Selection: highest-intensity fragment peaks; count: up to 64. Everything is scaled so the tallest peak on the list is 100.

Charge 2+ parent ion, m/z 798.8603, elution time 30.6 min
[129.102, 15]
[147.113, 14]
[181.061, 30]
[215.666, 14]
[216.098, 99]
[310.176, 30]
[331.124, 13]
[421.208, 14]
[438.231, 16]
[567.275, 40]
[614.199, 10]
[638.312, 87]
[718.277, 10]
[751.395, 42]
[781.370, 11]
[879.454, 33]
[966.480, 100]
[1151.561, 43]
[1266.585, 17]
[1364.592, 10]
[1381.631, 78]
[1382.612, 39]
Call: SQDDGQSQLAEQYK
Confidence: 99%
Molecular formula: C65H101N19O28 | Monoisotopic mass: 1595.7063 Da | Precursor mass error: -0.2 ppm | Backbone bonds with an ion: 11 of 13 | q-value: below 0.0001 | Precursor neutral mass: 1595.706 Da | Residues whose order the peaks leave open: S1-Q2, G5-Q6
Interpreted peaks:
m/z 966.480: y8
m/z 216.098: b2
m/z 638.312: y5
m/z 1381.631: y12
m/z 1151.561: y10
m/z 751.395: y6
m/z 567.275: y4
m/z 879.454: y7
m/z 310.176: y2
m/z 1266.585: y11
m/z 438.231: y3
m/z 129.102: y1-H2O
m/z 421.208: y3-NH3
m/z 147.113: y1
m/z 331.124: b3
m/z 614.199: b6-NH3
m/z 718.277: b7
m/z 1364.592: y12-NH3

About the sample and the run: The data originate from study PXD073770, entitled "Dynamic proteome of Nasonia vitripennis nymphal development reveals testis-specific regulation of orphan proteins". The sample material stems from Nasonia vitripennis. Protease used: trypsin. Measured on Q Exactive HF.